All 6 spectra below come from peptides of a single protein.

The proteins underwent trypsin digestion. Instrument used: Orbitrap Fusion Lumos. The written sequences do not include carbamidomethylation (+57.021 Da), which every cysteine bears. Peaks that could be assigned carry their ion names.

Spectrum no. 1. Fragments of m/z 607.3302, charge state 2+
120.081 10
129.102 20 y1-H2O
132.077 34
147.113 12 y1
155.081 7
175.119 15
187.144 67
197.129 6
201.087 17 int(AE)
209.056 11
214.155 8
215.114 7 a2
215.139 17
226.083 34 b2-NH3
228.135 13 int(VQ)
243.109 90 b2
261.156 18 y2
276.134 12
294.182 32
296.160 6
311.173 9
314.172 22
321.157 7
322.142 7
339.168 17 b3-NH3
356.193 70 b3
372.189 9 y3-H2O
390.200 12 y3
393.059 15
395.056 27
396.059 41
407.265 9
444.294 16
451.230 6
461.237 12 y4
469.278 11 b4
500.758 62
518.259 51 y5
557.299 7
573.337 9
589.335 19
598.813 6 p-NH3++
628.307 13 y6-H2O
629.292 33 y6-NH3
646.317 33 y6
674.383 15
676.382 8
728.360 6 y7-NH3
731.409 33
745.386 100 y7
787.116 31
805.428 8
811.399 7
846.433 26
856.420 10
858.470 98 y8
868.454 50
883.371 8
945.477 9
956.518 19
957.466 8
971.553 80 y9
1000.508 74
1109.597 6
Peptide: NQLIVQGAENK - high, 99%

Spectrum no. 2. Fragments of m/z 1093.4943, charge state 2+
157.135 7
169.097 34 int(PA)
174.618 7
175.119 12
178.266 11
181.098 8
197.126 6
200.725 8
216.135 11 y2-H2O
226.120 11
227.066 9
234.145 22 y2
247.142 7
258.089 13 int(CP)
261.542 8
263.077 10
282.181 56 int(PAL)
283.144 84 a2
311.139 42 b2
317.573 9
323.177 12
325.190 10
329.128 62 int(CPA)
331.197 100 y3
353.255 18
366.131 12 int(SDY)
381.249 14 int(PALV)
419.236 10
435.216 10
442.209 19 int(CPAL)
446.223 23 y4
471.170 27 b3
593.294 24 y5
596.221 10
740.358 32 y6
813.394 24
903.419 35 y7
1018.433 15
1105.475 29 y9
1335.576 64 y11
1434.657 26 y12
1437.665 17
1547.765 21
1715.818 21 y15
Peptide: FYCPALVTESDYFFDPSK - high, 99%

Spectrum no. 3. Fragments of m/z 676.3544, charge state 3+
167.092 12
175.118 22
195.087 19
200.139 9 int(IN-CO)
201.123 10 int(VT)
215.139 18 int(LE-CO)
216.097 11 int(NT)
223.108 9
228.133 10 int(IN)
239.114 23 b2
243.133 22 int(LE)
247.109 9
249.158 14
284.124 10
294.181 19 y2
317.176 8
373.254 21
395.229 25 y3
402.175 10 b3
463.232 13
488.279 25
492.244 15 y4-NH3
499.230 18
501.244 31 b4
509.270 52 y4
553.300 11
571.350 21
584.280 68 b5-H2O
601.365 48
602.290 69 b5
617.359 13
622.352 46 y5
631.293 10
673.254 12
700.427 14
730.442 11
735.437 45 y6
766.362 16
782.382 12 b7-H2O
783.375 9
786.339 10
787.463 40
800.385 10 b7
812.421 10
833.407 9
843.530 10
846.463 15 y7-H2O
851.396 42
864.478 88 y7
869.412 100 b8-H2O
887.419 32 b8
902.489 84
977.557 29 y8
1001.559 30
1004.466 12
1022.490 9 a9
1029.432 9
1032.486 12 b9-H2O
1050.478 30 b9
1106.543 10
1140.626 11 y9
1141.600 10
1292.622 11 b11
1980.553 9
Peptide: HTYVTPTSYLELINTFK - high, 99%

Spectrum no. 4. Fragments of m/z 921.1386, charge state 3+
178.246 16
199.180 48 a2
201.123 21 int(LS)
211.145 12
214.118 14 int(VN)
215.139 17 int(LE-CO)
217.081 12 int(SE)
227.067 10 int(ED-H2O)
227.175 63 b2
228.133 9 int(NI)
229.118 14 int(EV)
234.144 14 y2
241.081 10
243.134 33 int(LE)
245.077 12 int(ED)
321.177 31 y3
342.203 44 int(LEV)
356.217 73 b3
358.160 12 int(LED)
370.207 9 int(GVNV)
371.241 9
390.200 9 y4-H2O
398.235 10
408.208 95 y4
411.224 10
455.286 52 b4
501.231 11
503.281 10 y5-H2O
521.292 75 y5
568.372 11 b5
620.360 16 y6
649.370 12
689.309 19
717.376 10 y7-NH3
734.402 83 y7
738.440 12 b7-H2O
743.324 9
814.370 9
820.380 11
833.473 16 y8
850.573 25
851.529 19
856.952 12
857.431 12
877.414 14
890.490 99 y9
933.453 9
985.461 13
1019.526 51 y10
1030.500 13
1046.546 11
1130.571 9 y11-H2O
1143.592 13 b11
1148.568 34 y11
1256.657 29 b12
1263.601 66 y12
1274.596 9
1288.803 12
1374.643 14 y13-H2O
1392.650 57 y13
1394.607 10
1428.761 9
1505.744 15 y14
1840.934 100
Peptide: ILEVLSTSEGNILEDEEGVNVLSSSK - high, 99%

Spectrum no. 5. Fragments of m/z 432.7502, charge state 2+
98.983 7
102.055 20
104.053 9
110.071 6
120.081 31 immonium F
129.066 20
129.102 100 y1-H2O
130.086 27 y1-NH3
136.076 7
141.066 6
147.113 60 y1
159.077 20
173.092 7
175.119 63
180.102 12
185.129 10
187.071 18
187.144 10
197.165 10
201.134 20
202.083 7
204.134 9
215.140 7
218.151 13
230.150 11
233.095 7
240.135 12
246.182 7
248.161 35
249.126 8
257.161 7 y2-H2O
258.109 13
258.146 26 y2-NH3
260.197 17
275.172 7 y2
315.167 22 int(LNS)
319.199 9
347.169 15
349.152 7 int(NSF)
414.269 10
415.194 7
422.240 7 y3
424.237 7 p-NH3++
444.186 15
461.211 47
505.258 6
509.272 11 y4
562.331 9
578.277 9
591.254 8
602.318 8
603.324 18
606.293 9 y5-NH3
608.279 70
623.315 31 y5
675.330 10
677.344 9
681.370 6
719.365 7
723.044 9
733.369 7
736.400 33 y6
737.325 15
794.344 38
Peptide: KLNSFQK - high, 99%
Another precursor seems to contribute: AGEFNGDR (2+, m/z 433.19): 129.066 b2, 175.119 y1, 258.109 b3, 347.169 y3, 461.211 y4, 608.279 y5, 737.325 y6, 794.344 y7

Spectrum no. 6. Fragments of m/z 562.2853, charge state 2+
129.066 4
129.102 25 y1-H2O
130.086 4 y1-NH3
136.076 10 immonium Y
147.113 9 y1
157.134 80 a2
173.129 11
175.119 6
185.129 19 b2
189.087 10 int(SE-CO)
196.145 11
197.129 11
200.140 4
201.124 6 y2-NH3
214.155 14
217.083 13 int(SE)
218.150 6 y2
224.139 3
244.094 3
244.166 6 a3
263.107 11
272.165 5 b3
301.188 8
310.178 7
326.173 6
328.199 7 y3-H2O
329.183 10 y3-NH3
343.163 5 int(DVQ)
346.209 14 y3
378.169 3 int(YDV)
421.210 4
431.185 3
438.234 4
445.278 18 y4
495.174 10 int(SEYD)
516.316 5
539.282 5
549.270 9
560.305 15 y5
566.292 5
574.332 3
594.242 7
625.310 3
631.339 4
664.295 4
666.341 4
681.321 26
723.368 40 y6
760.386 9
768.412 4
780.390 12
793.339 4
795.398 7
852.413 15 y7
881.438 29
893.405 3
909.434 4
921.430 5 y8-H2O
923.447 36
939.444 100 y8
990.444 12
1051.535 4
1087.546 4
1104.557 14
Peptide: AISEYDVQAK - high, 99%
Another precursor seems to contribute: AKYEDVIER (2+, m/z 561.79): 175.119 y1, 200.140 b2, 516.316 y4, 631.339 y5, 760.386 y6, 923.447 y7

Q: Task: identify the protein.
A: AAA+ ATPase domain-containing protein (g.36594, A0A1B6F584, Cuerna arida).